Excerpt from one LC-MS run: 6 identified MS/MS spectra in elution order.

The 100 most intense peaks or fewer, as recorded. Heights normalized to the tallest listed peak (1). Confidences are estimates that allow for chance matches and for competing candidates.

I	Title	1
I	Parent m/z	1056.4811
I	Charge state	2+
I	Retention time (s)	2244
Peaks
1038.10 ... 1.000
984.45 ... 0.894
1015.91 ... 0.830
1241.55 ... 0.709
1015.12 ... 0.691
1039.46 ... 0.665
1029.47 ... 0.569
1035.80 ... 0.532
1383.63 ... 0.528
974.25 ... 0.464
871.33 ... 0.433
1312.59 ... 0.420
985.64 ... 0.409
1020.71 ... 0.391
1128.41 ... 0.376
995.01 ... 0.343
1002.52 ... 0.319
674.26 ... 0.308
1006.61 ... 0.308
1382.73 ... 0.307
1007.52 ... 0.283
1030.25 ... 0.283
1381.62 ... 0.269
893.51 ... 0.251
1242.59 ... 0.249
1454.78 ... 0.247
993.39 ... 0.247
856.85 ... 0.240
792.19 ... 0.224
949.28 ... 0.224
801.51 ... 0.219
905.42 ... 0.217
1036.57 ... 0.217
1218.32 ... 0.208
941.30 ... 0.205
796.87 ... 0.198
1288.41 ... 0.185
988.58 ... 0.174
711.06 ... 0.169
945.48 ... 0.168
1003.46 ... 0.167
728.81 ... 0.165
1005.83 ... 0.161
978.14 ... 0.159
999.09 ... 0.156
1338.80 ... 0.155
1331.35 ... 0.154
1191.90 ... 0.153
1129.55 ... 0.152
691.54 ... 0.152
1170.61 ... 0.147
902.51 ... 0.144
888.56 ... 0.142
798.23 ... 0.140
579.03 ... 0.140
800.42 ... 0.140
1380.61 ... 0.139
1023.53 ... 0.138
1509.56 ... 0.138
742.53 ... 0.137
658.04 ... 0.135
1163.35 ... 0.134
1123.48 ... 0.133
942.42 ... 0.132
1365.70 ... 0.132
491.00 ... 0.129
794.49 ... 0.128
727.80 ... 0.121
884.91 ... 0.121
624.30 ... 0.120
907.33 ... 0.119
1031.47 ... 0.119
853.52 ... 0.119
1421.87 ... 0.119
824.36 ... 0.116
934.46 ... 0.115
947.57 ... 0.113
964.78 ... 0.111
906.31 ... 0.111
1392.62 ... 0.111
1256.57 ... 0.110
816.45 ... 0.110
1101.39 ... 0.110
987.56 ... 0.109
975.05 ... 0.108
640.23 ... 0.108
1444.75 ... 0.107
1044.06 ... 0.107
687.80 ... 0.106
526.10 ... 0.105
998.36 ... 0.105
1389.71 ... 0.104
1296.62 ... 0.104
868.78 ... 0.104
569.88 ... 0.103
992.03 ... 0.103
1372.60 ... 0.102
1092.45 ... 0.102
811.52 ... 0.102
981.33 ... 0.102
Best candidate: VEDGEGAAAAADAPAAAAGGEGQR
Probability: 99%
Ion assignments: b7-H2O 640.23, y7 674.26, y17^2 727.80, b9 800.42, y9 816.45, b10 871.33, y21^2 884.91, b11 942.42, y11 984.45, y11 13C 985.64, b13 1128.41, b13 13C 1129.55, y13 1170.61, y14 1241.55, y14 13C 1242.59, b15 1296.62, y15 1312.59, y16 1383.63, y17 1454.78, b18 1509.56

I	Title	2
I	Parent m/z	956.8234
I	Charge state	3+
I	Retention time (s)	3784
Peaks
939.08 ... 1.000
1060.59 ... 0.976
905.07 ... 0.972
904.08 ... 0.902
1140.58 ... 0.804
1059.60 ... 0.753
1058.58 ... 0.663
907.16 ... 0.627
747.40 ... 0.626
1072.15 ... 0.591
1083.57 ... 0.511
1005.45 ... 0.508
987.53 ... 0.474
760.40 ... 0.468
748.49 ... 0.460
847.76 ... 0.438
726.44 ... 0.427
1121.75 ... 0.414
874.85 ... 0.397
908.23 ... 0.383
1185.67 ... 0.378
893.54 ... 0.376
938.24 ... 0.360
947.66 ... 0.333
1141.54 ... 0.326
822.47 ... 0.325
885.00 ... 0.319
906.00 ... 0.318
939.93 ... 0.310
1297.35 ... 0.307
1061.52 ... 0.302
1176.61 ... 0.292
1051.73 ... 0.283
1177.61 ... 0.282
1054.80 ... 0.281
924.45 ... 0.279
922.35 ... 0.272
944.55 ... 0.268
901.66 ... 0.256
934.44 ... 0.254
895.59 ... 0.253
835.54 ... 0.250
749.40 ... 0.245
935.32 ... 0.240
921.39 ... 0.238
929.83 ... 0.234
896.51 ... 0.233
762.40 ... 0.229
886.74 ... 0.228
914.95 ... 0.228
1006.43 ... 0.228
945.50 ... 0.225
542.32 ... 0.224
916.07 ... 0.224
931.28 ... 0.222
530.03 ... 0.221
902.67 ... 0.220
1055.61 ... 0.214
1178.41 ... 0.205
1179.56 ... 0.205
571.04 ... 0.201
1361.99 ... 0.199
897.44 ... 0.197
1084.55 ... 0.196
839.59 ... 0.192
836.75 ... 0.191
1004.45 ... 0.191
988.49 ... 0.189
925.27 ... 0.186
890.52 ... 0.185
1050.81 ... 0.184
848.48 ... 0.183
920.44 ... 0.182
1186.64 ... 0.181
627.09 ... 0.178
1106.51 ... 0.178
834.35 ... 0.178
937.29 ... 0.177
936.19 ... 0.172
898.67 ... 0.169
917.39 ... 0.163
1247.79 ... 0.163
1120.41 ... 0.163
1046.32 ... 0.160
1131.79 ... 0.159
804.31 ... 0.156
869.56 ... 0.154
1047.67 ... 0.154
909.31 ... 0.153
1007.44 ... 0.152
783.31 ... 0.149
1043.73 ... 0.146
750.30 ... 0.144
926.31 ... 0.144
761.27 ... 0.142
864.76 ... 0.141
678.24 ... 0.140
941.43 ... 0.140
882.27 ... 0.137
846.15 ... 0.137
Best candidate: AVQSLQVGNGLEESTSQGPLINEAAVEK
Probability: 90%
Ion assignments: b7 726.44, y7 760.40, y7 13C 761.27, b8 783.31, b18^2 893.54, y17^2 901.66, y20^2 1043.73, y21^2 1072.15, y10 1083.57, y10 13C 1084.55, y22^2 1121.75, y11 1140.58, y11 13C 1141.54, b23^2 or y23-H2O^2 1176.61, y23^2 1185.67, b25^2 1247.79, b26^2 1297.35, b27^2 1361.99

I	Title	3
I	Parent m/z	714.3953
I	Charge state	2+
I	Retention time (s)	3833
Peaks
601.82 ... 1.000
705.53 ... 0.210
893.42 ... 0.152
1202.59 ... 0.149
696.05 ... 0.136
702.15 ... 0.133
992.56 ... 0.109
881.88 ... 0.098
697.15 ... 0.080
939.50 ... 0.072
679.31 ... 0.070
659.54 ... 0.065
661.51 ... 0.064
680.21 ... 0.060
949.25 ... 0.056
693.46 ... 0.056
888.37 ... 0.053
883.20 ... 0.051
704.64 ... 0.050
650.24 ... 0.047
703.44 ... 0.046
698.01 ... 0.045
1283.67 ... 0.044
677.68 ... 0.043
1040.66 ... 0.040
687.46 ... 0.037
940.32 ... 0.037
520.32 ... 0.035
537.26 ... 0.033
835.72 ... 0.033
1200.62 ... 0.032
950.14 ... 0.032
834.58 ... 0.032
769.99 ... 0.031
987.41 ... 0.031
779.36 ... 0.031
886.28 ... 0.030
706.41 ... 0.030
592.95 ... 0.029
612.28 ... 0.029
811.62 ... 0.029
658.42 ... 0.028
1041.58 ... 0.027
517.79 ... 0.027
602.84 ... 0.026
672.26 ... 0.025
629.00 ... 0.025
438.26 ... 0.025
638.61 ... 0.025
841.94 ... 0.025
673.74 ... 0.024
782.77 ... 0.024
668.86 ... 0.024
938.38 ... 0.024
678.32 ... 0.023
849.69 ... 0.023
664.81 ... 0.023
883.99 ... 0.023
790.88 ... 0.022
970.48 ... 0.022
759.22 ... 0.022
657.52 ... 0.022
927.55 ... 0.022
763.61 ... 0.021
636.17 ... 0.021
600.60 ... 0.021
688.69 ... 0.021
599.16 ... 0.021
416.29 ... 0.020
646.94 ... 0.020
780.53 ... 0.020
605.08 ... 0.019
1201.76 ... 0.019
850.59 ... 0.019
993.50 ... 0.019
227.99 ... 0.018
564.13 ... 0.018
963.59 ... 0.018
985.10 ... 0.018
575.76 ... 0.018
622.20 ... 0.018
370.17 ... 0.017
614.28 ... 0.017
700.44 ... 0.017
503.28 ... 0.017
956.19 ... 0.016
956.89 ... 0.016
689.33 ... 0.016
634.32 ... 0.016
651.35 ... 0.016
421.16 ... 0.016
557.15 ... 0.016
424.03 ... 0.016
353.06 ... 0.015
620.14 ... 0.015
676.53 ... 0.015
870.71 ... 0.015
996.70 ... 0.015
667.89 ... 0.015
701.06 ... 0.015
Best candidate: QVAAAVETLEGALR
Probability: 90%
Ion assignments: y4 416.29, y6 658.42, prec-H2O^2 705.53, y8 888.37, y9-NH3 970.48, y9 987.41, y10-H2O 1040.66, y12 1200.62, y12 13C 1201.76

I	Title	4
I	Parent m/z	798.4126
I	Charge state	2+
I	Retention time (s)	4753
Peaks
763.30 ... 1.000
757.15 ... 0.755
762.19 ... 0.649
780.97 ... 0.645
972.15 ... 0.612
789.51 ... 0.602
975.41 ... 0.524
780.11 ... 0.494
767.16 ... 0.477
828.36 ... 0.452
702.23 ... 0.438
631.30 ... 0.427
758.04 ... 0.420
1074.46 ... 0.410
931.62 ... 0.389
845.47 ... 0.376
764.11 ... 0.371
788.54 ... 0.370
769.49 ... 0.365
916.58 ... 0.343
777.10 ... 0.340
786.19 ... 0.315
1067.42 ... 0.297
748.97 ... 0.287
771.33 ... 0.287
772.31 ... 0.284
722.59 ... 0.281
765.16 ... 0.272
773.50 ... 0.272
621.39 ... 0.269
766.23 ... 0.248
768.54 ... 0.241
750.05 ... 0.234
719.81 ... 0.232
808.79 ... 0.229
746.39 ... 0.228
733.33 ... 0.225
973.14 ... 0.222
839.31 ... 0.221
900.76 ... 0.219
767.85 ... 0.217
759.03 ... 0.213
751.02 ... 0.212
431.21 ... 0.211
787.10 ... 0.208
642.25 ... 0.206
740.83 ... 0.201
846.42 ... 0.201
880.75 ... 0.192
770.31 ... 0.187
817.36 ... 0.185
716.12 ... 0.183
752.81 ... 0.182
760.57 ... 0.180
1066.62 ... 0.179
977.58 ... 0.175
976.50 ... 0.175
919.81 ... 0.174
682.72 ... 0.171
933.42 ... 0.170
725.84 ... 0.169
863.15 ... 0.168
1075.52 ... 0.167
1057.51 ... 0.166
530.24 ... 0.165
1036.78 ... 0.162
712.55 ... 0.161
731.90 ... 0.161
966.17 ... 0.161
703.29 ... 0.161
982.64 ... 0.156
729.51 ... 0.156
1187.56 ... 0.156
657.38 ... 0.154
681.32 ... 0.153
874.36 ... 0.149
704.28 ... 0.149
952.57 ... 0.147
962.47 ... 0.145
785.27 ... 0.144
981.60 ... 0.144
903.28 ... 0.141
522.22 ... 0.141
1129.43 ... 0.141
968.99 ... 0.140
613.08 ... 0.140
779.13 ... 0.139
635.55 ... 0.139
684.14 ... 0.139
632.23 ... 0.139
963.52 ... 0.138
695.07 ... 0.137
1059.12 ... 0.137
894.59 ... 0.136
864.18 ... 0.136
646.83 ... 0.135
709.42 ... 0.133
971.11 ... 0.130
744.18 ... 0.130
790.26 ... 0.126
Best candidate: GFGFIVFADPAVAER
Probability: 99%
Ion assignments: b5 522.22, b6 621.39, y6 642.25, y7 757.15, y7 13C 758.04, prec-H2O^2 789.51, y8 828.36, b8 839.31, y9 975.41, y9 13C 976.50, y10 1074.46, y10 13C 1075.52, y11 1187.56

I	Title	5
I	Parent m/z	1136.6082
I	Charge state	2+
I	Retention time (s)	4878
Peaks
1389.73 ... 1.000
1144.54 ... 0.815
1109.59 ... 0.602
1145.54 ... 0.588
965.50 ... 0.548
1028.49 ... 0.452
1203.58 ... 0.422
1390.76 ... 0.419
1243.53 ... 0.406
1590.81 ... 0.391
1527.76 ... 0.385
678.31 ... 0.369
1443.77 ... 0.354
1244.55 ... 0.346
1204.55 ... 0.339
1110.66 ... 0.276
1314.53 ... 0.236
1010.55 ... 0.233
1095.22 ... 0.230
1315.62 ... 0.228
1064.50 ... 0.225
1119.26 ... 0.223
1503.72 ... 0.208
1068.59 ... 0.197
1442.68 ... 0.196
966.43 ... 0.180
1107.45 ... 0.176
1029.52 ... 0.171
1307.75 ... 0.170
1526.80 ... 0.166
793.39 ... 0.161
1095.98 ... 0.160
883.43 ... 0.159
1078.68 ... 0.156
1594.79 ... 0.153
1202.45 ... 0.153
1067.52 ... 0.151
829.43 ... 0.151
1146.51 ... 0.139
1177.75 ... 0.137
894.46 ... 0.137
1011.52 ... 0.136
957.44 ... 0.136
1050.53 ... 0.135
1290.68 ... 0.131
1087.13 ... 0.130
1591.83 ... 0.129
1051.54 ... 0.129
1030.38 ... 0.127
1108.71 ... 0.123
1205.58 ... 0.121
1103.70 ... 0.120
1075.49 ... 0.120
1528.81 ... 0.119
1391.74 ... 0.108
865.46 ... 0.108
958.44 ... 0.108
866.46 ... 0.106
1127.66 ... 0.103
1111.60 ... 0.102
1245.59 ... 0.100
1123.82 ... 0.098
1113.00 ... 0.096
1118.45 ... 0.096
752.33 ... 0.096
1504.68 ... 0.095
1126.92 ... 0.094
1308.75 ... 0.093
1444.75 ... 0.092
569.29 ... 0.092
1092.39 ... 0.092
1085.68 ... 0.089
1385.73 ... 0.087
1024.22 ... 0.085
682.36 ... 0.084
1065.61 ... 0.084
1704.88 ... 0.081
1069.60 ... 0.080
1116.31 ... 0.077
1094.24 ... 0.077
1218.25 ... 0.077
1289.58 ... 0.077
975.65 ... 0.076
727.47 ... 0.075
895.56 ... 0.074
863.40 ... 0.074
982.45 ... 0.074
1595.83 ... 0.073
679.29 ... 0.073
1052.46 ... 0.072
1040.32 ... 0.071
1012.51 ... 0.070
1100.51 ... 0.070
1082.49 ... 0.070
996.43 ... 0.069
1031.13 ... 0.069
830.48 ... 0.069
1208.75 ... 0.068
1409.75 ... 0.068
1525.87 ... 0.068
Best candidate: AIGVDLLSNPDLVATDPTVSFK
Probability: 99%
Ion assignments: b6 569.29, y6 678.31, y6 13C 679.29, b7 682.36, y14^2 or b8-NH3 752.33, y7 793.39, b9-H2O 865.46, b9 883.43, y8 894.46, y8 13C 895.56, y9 965.50, y9 13C 966.43, y10 1064.50, y10 13C 1065.61, a11 1067.52, prec-H2O^2 1127.66, b12 1208.75, b13-H2O 1289.58, b13-NH3 1290.68, b13 1307.75, b13 13C 1308.75, y13 1389.73, y13 13C 1390.76, y14 1503.72, y14 13C 1504.68, y15 1590.81, y15 13C 1591.83, b16 1594.79, b16 13C 1595.83

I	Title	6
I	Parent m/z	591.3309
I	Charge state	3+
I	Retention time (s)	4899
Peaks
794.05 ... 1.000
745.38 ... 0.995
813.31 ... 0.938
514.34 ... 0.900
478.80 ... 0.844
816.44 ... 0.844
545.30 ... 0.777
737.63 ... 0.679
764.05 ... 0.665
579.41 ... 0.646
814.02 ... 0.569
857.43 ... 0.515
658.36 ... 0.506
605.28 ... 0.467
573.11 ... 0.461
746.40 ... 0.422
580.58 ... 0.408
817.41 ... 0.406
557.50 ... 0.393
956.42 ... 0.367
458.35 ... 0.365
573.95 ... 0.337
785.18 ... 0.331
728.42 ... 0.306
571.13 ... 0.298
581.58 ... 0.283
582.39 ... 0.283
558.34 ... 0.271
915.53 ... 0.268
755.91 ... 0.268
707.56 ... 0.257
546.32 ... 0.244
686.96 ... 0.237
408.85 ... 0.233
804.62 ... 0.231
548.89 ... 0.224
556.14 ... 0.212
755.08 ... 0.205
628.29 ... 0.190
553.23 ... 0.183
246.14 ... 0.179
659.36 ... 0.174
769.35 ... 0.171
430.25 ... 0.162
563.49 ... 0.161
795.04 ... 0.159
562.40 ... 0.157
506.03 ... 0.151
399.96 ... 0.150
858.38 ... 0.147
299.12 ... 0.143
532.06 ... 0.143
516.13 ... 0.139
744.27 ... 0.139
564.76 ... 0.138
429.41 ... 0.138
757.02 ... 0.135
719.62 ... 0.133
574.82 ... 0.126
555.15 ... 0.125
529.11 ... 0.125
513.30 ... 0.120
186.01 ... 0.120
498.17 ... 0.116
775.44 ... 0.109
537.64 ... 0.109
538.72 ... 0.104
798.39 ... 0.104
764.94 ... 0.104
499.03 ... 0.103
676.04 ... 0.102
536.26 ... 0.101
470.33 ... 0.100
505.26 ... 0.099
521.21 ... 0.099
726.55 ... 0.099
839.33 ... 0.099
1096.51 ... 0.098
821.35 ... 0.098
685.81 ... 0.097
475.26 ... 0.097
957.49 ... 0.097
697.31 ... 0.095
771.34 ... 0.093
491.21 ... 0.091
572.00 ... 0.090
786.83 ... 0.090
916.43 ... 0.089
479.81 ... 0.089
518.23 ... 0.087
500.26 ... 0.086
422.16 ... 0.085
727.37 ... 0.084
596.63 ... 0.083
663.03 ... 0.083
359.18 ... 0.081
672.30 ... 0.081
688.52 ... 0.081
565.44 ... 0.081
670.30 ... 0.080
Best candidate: GQLTSEAGLVASLDALVK
Probability: 99%
Ion assignments: b2 186.01, y2 246.14, b3 299.12, y3 359.18, y8^2 408.85, b9^2 429.41, y4 430.25, y9^2 458.35, b10^2 478.80, b11^2 514.34, y5 545.30, y5 13C 546.32, b13-H2O^2 605.28, y6 658.36, y6 13C 659.36, b7-NH3 670.30, y14^2 686.96, b15^2 707.56, y15^2 737.63, b8 744.27, y7 745.38, y7 13C 746.40, b16^2 764.05, y16^2 794.05, y8-H2O 798.39, b17^2 813.31, y8 816.44, y8 13C 817.41, b9 857.43, b9 13C 858.38, y9 915.53, y9 13C 916.43, b10 956.42, b10 13C 957.49, b12-H2O 1096.51

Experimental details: Cleaved with trypsin. The experiment used CID for fragmentation. Low-resolution MS/MS; allow 0.5 m/z on fragment masses.